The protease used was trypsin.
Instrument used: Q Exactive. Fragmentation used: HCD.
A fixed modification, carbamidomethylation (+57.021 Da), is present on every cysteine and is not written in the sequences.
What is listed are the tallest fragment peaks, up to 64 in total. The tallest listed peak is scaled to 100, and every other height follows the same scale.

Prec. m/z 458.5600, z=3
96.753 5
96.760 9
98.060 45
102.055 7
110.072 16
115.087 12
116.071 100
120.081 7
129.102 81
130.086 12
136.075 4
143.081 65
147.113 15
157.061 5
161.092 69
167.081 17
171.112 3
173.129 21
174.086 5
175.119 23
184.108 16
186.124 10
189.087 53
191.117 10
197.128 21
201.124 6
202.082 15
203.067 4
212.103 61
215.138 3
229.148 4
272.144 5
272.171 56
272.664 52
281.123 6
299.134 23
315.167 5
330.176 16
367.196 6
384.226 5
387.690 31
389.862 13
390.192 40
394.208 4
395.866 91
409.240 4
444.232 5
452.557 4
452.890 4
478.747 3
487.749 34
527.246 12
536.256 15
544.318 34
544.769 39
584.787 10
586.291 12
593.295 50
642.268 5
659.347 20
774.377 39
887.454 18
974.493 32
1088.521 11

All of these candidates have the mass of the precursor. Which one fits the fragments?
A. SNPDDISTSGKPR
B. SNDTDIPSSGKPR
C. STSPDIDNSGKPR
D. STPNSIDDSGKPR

Select D (STPNSIDDSGKPR).

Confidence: high, 99%
Peak assignments: a2 = 161.09 | internal-SI-CO = 173.13 | internal-NS-CO = 174.09 | y1 = 175.12 | internal-PN-CO = 184.11 | internal-GK = 186.12 | b2 = 189.09 | internal-SI = 201.12 | internal-NS = 202.08 | internal-DS = 203.07 | internal-PN = 212.10 | y4++ = 229.15 | y2 = 272.17 | y5++ = 272.66 | internal-PNS-H2O = 281.12 | internal-PNS = 299.13 | internal-NSI = 315.17 | y6++ = 330.18 | y7++ = 387.69 | y11+++ = 395.87 | y8++ = 444.23 | parent-H2O+++ = 452.56 | parent-H2O+++ isotope = 452.89 | y9-H2O++ = 478.75 | y9++ = 487.75 | internal-PNSID = 527.25 | y10-NH3++ = 536.26 | y5 = 544.32 | y10++ = 544.77 | y11-NH3++ = 584.79 | y11++ = 593.30 | internal-PNSIDD = 642.27 | y6 = 659.35 | y7 = 774.38 | y8 = 887.45 | y9 = 974.49